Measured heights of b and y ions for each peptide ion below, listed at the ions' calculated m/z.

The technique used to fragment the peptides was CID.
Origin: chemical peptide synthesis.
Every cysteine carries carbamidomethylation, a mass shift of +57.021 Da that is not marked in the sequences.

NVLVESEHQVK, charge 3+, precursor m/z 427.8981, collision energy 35
147.113 3 y1
214.119 83 b2
246.181 2 y2
256.153 3 y4^2
320.674 1 y5^2
327.203 21 b3
364.190 9 y6^2
374.240 3 y3
478.246 104 y8^2
511.299 4 y4
534.788 999 y9^2
555.314 6 b5
584.322 27 y10^2
640.341 2 y5
727.373 3 y6
771.388 1 b7
856.416 3 y7

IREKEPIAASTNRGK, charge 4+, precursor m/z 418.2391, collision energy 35
147.113 3 y1
158.764 1 y4^3
200.121 1 b3^2
204.134 5 y2
237.643 5 y4^2
245.137 1 y7^3
251.813 1 b6^3
264.169 32 b4^2
268.816 1 y8^3
270.192 32 b2
288.167 15 y5^2
289.508 1 b7^3
306.510 34 y9^3
313.187 7 b8^3
328.690 473 b5^2
331.683 91 y6^2
336.866 2 b9^3
338.861 843 y10^3
360.235 12 y3
367.201 149 y7^2
377.216 69 b6^2
381.875 11 y11^3
399.235 57 b3
402.720 480 y8^2
424.574 8 y12^3
433.758 95 b7^2
437.574 1 b12^3
459.262 161 y9^2
467.588 8 y13^3
469.277 57 b8^2
474.278 45 y4
489.607 32 b13^3
504.795 44 b9^2
507.788 999 y10^2
519.622 17 y14^3
527.330 223 b4
548.311 16 b10^2
572.309 38 y11^2
575.326 35 y5
598.835 9 b11^2
656.373 205 b5
662.358 59 y6
700.878 1 y13^2
733.395 28 y7
753.425 4 b6
804.432 56 y8
866.509 2 b7
917.516 3 y9
937.547 1 b8
1095.616 1 b10

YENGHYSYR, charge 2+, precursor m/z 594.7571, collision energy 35
175.119 103 y1
293.113 137 b2
301.122 21 b5^2
338.182 269 y2
363.172 293 y5^2
382.654 6 b6^2
391.683 90 y6^2
407.156 82 b3
425.214 422 y3
426.170 128 b7^2
448.704 999 y7^2
464.178 69 b4
513.225 295 y8^2
588.278 739 y4
601.237 75 b5
725.337 278 y5
764.300 193 b6
782.358 382 y6
851.332 162 b7
896.401 582 y7
1014.395 193 b8
1025.443 70 y8

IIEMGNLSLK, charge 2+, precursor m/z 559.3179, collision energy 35
227.175 271 b2
260.197 16 y2
287.682 1 y5^2
316.192 1 y6^2
347.229 70 y3
356.218 128 b3
446.234 44 y8^2
460.313 25 y4
487.258 69 b4
502.776 50 y9^2
544.280 14 b5
574.356 28 y5
631.377 222 y6
658.323 7 b6
762.418 260 y7
771.407 26 b7
858.439 12 b8
891.460 999 y8
971.523 15 b9
1004.544 31 y9

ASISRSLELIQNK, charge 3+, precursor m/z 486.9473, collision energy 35
147.113 12 y1
159.076 110 b2
195.111 60 y3^2
251.653 52 y4^2
258.150 32 b5^2
261.156 103 y2
272.160 22 b3
301.666 15 b6^2
308.195 251 y5^2
358.208 137 b7^2
359.193 41 b4
372.716 156 y6^2
389.214 479 y3
422.730 436 b8^2
429.258 17 y7^2
472.774 58 y8^2
479.272 380 b9^2
502.298 722 y4
515.294 40 b5
535.814 176 b10^2
550.825 127 y9^2
594.341 660 y10^2
599.843 198 b11^2
602.326 77 b6
615.382 753 y5
650.883 999 y11^2
656.865 78 b12^2
694.399 298 y12^2
715.410 147 b7
744.425 348 y6
844.452 205 b8
857.509 4 y7
944.541 6 y8
957.536 101 b9
1070.620 9 b10

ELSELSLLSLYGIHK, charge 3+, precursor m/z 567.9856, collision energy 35
199.132 82 y3^2
243.134 21 b2
284.172 29 y2
309.174 2 y5^2
330.166 45 b3
365.716 13 y6^2
397.256 12 y3
409.232 40 y7^2
454.277 52 y4
459.209 10 b4
465.774 106 y8^2
522.316 90 y9^2
565.832 1 y10^2
572.293 1 b5
617.341 53 y5
622.374 999 y11^2
659.325 29 b6
686.895 366 y12^2
730.411 718 y13^2
730.425 718 y6
772.409 2 b7
778.422 12 b14^2
786.953 15 y14^2
817.457 82 y7
885.493 2 b8
930.541 40 y8
972.525 1 b9

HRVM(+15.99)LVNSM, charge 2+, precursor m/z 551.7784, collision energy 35
237.090 174 y2
294.167 360 b2
327.181 51 b5^2
351.133 172 y3
376.715 250 b6^2
393.236 116 b3
433.737 975 b7^2
450.202 106 y4
477.253 999 b8^2
483.249 51 y8^2
540.271 177 b4
563.286 43 y5
653.355 258 b5
710.321 106 y6
752.424 830 b6
809.390 97 y7
866.466 265 b7
953.499 79 b8
965.491 28 y8

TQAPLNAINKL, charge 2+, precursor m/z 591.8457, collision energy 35
230.114 461 b2
260.197 60 y2
301.151 425 b3
374.240 140 y3
393.248 4 y7^2
398.203 11 b4
441.774 61 y8^2
477.293 161 y9^2
487.324 79 y4
511.287 111 b5
526.298 412 b10^2
541.322 68 y10^2
558.361 92 y5
625.330 61 b6
672.404 98 y6
696.367 69 b7
785.488 17 y7
809.452 149 b8
882.541 999 y8
923.495 78 b9
953.578 916 y9
1051.589 18 b10
1081.636 2 y10

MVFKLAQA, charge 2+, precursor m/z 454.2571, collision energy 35
218.114 29 y2
231.116 370 b2
289.151 18 y3
310.185 2 b5^2
339.203 33 y6^2
345.704 5 b6^2
378.185 50 b3
388.737 16 y7^2
402.235 52 y4
409.733 533 b7^2
506.280 16 b4
530.330 66 y5
619.364 28 b5
677.398 999 y6
690.401 95 b6
776.466 100 y7
818.459 133 b7

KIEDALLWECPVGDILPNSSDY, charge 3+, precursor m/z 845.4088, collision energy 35
242.186 16 b2
279.150 145 b5^2
297.108 40 y2
371.229 25 b3
384.140 22 y3
392.234 85 b7^2
471.172 44 y4
485.274 103 b8^2
486.256 73 b4
549.795 66 b9^2
557.293 47 b5
585.215 47 y5
629.810 110 b10^2
670.377 302 b6
678.337 57 b11^2
682.268 999 y6
727.871 42 b12^2
756.382 67 b13^2
783.461 846 b7
795.352 339 y7
813.895 165 b14^2
870.437 176 b15^2
908.436 49 y8
926.979 626 b16^2
969.540 102 b8
975.506 44 b17^2
1023.463 95 y9
1032.527 76 b18^2
1076.043 90 b19^2
1080.484 107 y10
1098.583 172 b9
1119.559 162 b20^2
1177.073 319 b21^2
1179.553 55 y11
1258.614 17 b10
1276.606 78 y12
1355.666 5 b11
1436.636 53 y13
1454.735 8 b12
1565.679 98 y14
1739.867 1 b15
1751.758 22 y15
1852.951 1 b16

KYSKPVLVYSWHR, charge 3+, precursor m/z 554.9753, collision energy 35
175.119 49 y1
190.102 2 b3^2
249.632 15 y3^2
254.150 4 b4^2
292.166 30 b2
293.148 27 y4^2
302.676 3 b5^2
312.178 68 y2
352.211 20 b6^2
374.680 115 y5^2
379.198 48 b3
408.753 95 b7^2
424.214 95 y6^2
458.287 171 b8^2
480.756 40 y7^2
498.257 189 y3
507.293 49 b4
539.818 65 b9^2
578.817 80 y9^2
583.334 30 b10^2
585.289 373 y4
604.345 7 b5
642.864 48 y10^2
676.374 14 b11^2
686.380 337 y11^2
703.414 61 b6
744.904 114 b12^2
748.353 575 y5
767.912 999 y12^2
816.498 54 b7
847.421 181 y6
915.566 51 b8
960.505 48 y7
1059.573 3 y8
1078.630 6 b9
1156.626 63 y9
1165.662 2 b10
1284.721 1 y10
1351.741 1 b11

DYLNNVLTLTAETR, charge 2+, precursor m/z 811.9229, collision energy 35
276.167 64 y2
279.098 42 b2
392.182 31 b3
396.217 1 y7^2
405.209 118 y3
476.246 237 y4
506.225 29 b4
559.314 18 y10^2
577.294 574 y5
616.336 8 y11^2
620.267 68 b5
672.878 129 y12^2
690.378 242 y6
719.336 486 b6
754.409 10 y13^2
791.426 490 y7
832.420 136 b7
904.510 999 y8
933.468 110 b8
1003.578 153 y9
1046.552 232 b9
1117.621 151 y10
1147.599 165 b10
1218.636 43 b11
1231.664 170 y11
1344.748 17 y12
1347.679 74 b12
1448.727 22 b13

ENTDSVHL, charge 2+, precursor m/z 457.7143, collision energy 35
132.102 18 y1
228.134 32 y4^2
244.093 48 b2
269.161 294 y2
336.172 150 y6^2
345.140 999 b3
368.229 113 y3
393.193 307 y7^2
460.167 3 b4
547.199 24 b5
570.288 78 y5
646.268 16 b6
671.336 48 y6
783.327 11 b7
785.379 91 y7